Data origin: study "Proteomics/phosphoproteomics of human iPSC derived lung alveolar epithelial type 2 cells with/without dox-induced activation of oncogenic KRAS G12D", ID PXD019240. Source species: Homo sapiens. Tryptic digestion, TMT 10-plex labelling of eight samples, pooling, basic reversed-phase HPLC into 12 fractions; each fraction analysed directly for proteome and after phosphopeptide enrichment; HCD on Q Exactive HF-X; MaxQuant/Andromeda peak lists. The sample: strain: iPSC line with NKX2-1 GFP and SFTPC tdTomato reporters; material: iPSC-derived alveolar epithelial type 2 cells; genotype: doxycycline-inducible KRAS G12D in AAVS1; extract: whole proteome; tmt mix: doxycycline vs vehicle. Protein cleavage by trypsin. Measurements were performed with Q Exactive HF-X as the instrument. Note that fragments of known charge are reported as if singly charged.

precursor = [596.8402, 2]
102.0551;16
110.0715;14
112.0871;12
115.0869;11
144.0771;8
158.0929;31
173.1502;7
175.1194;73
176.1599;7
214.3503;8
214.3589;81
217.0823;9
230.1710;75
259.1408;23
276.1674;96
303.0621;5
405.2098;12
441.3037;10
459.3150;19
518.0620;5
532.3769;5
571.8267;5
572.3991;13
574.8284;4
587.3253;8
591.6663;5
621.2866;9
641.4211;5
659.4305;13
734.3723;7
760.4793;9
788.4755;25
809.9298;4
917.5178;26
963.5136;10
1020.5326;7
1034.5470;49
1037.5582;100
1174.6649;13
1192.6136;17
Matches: {"[TMT6plex]-KTLSEETR": "more likely than not, 70%", "K[TMT6plex]TLSEETR": "less likely, 15%", "another sequence or form": "less likely, 15%"}
Neutral mass: 1191.666 Da
Assignments (top candidate):
102.0551;16 <immonium E>
110.0715;14 <?>
112.0871;12 <immonium R-NH3>
115.0869;11 <?>
144.0771;8 <?>
158.0929;31 <y1-NH3+>
173.1502;7 <?>
175.1194;73 <y1+>
176.1599;7 <?>
214.3503;8 <?>
214.3589;81 <?>
217.0823;9 <internal SE>
230.1710;75 <whole tag>
259.1408;23 <y2-NH3+>
276.1674;96 <y2+>
303.0621;5 <?>
405.2098;12 <y3+>
441.3037;10 <b2-H2O+>
459.3150;19 <b2+>
518.0620;5 <?>
532.3769;5 <?>
571.8267;5 <?>
572.3991;13 <b3+>
574.8284;4 <?>
587.3253;8 <?>
591.6663;5 <?>
621.2866;9 <y5+>
641.4211;5 <b4-H2O+>
659.4305;13 <b4+>
734.3723;7 <y6+>
760.4793;9 <a5+>
788.4755;25 <b5+>
809.9298;4 <?>
917.5178;26 <b6+>
963.5136;10 <?>
1020.5326;7 <?>
1034.5470;49 <?>
1037.5582;100 <?>
1174.6649;13 <?>
1192.6136;17 <?>